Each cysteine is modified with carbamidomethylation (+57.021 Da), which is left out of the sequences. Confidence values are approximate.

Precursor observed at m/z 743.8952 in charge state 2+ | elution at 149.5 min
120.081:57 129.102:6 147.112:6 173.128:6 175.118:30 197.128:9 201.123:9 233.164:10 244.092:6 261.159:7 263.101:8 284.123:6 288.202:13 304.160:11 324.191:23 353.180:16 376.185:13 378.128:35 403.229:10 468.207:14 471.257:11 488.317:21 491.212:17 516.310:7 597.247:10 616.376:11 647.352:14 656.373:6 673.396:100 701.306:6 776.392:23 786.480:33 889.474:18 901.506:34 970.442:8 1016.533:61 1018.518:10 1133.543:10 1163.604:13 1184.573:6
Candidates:
#1 (-17.03)-QVLFDDIGQSLIR 99%
Mods: cyclisation to pyroglutamate on the N-terminus
Molecular formula: C67H107N17O21
Calculated monoisotopic mass: 1485.7827 Da
Protein: Nuclear exosome regulator NRDE2 (NRDE2, Q9H7Z3)
Taxon: Homo sapiens
Neutral mass: 1485.776 Da
Stretches of unproven order: Q1-L3, S10-L11
Peaks accounted for: y6 (673.396) | y9 (1016.533) | imm(F) (120.081) | int(FDD) (378.128) | y8 (901.506) | y7 (786.480) | y1 (175.118) | b3 (324.191) | y4 (488.317) | int(LFDD) (491.212) | y10 (1163.604) | y2 (288.202) | int(LFD) (376.185) | y5 (616.376) | b4 (471.257) | int(LF-CO) (233.164) | int(SL) (201.123) | int(FD) (263.101) | int(LF) (261.159) | b6 (701.306) | y6-NH3 (656.373) | int(SL-CO) (173.128)

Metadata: Sample species: Homo sapiens. Conditions of this sample: run type: fraction series; strain: HEK293; material: cells; dose: 1 mg peptide; fraction: 01. The protease used was trypsin. Fragmentation used: HCD.